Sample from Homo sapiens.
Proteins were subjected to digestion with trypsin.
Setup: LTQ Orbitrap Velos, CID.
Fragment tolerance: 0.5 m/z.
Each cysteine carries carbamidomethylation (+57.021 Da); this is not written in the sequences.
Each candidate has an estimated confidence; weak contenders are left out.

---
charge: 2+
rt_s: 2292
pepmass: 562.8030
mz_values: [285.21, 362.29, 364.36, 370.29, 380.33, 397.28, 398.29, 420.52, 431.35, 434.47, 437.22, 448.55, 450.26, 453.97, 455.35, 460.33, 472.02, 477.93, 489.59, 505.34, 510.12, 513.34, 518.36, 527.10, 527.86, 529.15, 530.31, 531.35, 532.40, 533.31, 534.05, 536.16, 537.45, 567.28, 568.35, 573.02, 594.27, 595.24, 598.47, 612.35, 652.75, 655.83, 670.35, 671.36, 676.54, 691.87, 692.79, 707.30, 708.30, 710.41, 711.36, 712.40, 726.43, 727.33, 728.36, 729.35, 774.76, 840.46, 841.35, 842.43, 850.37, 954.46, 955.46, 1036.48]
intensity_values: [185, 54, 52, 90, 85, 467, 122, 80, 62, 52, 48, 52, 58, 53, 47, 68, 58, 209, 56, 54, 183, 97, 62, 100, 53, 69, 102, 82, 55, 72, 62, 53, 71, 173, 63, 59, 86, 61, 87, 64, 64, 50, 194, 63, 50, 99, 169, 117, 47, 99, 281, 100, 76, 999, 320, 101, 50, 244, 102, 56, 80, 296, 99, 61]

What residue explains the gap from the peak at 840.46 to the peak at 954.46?
It works out to 114.00, which fits asparagine (N) (residue mass 114.04).

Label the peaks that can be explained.
397.28 = y3, 567.28 = y5, 727.33 = y6, 364.36 = y6 2+, 840.46 = y7, 954.46 = y8, 477.93 = y8 2+, 513.34 = y9 2+, 285.21 = b3, 842.43 = b8, 711.36 = b7-NH3, 370.29 = a4, 530.31 = a5, 380.33 = b4-H2O or y3-NH3, 710.41 = b7-H2O or y6-NH3, 568.35 = y5 iso1, 712.40 = b7-NH3 iso1, 841.35 = y7 iso1, 955.46 = y8 iso1

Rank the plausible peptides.
* VANLCGINQK(+8.01) (very high)